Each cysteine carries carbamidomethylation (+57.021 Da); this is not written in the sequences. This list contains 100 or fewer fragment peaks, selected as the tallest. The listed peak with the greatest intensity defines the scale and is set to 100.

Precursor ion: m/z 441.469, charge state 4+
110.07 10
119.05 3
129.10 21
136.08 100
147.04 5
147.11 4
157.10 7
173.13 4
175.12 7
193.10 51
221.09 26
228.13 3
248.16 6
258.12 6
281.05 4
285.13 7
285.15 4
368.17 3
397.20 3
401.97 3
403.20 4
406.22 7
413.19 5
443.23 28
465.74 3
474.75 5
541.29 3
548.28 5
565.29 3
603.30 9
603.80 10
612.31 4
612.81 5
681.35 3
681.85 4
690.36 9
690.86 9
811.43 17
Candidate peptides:
* GYYGVQFHPEVTHTK (prob. 99%)
Modifications: none | Chemical formula: C82H115N21O23 | Calculated mass: 1761.8475 Da | Share of listed intensity explained: 81% | Bonds covered: 8 of 14 | Stretches of unproven order: G1-Y2, G4-V5, P9-H13
Annotation:
immonium H 110.07
y1-18 129.10
immonium Y 136.08
y1 147.11
internal-GV 157.10
a2 193.10
b2 221.09
internal-VQ 228.13
y2 248.16
internal-FH 285.13
internal-GVQ 285.15
y7^2 406.22
internal-QFH 413.19
y8-18^2 465.74
y8^2 474.75
y9^2 548.28
y10-18^2 603.30
y10-17^2 603.80
y10^2 612.31
y10^2 iso1 612.81
y12-18^2 681.35
y12-18^2 iso1 681.85
y12^2 690.36
y12^2 iso1 690.86
y7 811.43

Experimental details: Metaproteomic analysis of biological traces recovered from historical garments to identify proteins from humans, microbes and other organisms. Thirteen textile samples were analysed. Sample conditions: material: biological traces on historical clothing; extract: SDS-PAGE single band, trypsin digest. Proteolysis was carried out with trypsin. Source instrument: Orbitrap Astral.